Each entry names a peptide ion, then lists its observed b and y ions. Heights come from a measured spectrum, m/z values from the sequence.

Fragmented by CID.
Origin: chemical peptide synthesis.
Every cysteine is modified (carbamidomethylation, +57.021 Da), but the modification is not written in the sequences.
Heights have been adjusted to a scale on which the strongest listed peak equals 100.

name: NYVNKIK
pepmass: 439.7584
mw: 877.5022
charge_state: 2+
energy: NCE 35
peakList:
  147.113: 13  # y1
  260.197: 10  # y2
  278.114: 33  # b2
  301.205: 5  # y5++
  366.706: 10  # b6++
  377.182: 21  # b3
  382.737: 33  # y6++
  388.292: 49  # y3
  491.225: 5  # b4
  502.335: 56  # y4
  601.403: 100  # y5
  619.320: 10  # b5
  732.404: 28  # b6
  764.466: 13  # y6

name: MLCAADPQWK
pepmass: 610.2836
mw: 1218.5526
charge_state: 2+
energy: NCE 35
peakList:
  245.132: 10  # b2
  333.192: 7  # y2
  405.162: 27  # b3
  476.200: 13  # b4
  488.221: 100  # y8++
  544.763: 13  # y9++
  547.237: 22  # b5
  558.303: 67  # y4
  662.264: 37  # b6
  673.330: 39  # y5
  744.367: 45  # y6
  815.405: 50  # y7
  887.375: 8  # b8
  975.435: 54  # y8
  1073.454: 13  # b9
  1088.519: 2  # y9

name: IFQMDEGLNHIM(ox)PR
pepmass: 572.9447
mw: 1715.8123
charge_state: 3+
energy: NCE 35
peakList:
  261.160: 10  # b2
  389.218: 6  # b3
  392.200: 1  # y6++
  477.253: 3  # y8++
  520.259: 2  # b4
  532.291: 2  # y4
  541.774: 4  # y9++
  599.288: 13  # y10++
  664.808: 43  # y11++
  728.837: 100  # y12++
  802.371: 20  # y13++

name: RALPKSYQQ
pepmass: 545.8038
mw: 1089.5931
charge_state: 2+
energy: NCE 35
peakList:
  228.146: 4  # b2
  275.135: 9  # y2
  341.230: 100  # b3
  408.740: 3  # b7++
  432.235: 3  # y7++
  438.282: 23  # b4
  467.753: 4  # y8++
  472.769: 19  # b8++
  525.230: 17  # y4
  566.377: 45  # b5
  653.409: 16  # b6
  750.378: 43  # y6
  816.473: 37  # b7
  863.462: 3  # y7
  934.499: 3  # y8
  944.531: 28  # b8

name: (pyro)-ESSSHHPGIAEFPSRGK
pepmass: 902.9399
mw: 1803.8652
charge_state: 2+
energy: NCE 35
peakList:
  493.228: 1  # b10++
  510.194: 20  # b5
  544.320: 6  # y5
  579.817: 2  # y11++
  647.253: 41  # b6
  648.346: 11  # y12++
  691.389: 13  # y6
  716.876: 2  # y13++
  760.392: 1  # y14++
  801.327: 7  # b8
  803.908: 1  # y15++
  820.431: 5  # y7
  829.887: 4  # b16++
  891.468: 8  # y8
  914.411: 4  # b9
  985.449: 3  # b10
  1004.552: 2  # y9
  1061.574: 6  # y10
  1114.491: 11  # b11
  1158.627: 100  # y11
  1261.560: 8  # b12
  1295.686: 12  # y12

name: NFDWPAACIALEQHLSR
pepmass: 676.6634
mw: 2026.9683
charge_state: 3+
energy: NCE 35
peakList:
  262.119: 10  # b2
  377.146: 7  # b3
  512.294: 2  # y4
  563.225: 13  # b4
  613.819: 3  # y10++
  640.353: 2  # y5
  649.338: 4  # y11++
  660.278: 3  # b5
  733.383: 79  # y13++
  769.395: 1  # y6
  826.422: 36  # y14++
  827.378: 13  # b14++
  883.936: 100  # y15++
  953.516: 2  # y8
  957.470: 2  # y16++
  962.383: 14  # b8

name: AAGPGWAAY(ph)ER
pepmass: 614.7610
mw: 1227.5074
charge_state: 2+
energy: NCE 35
peakList:
  304.162: 3  # y2
  354.177: 3  # b5
  515.213: 66  # y8++
  540.257: 29  # b6
  543.724: 100  # y9++
  547.191: 12  # y3
  579.242: 6  # y10++
  618.228: 2  # y4
  682.331: 4  # b8
  689.265: 59  # y5
  875.345: 11  # y6
  925.360: 3  # b9
  932.366: 3  # y7
  1029.419: 2  # y8
  1054.403: 1  # b10
  1086.440: 2  # y9

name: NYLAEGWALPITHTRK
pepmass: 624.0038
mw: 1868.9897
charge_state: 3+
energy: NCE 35
peakList:
  278.114: 10  # b2
  391.198: 14  # b3
  404.262: 1  # y3
  426.756: 3  # y7++
  462.235: 3  # b4
  483.298: 2  # y8++
  518.817: 6  # y9++
  541.320: 1  # y4
  591.277: 7  # b5
  611.856: 13  # y10++
  640.367: 17  # y11++
  704.888: 22  # y12++
  733.875: 2  # b13++
  740.407: 72  # y13++
  796.949: 100  # y14++
  834.378: 2  # b7
  852.505: 2  # y7

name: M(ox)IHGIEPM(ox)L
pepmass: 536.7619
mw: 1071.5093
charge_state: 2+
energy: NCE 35
peakList:
  279.137: 3  # y2
  376.190: 83  # y3
  398.186: 9  # b3
  463.244: 4  # y8++
  471.215: 100  # b8++
  505.233: 36  # y4
  568.291: 11  # b5
  697.334: 86  # b6
  794.387: 2  # b7
  812.397: 1  # y7
  941.422: 6  # b8

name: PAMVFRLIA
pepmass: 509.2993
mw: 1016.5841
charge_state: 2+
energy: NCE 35
peakList:
  169.097: 15  # b2
  203.139: 3  # y2
  300.138: 15  # b3
  316.223: 1  # y3
  351.691: 10  # b6++
  399.206: 17  # b4
  408.233: 42  # b7++
  425.254: 3  # y7++
  460.773: 4  # y8++
  464.775: 100  # b8++
  472.324: 12  # y4
  546.274: 3  # b5
  619.393: 42  # y5
  702.376: 7  # b6
  718.461: 30  # y6
  815.460: 32  # b7
  849.502: 50  # y7
  920.539: 14  # y8
  928.544: 2  # b8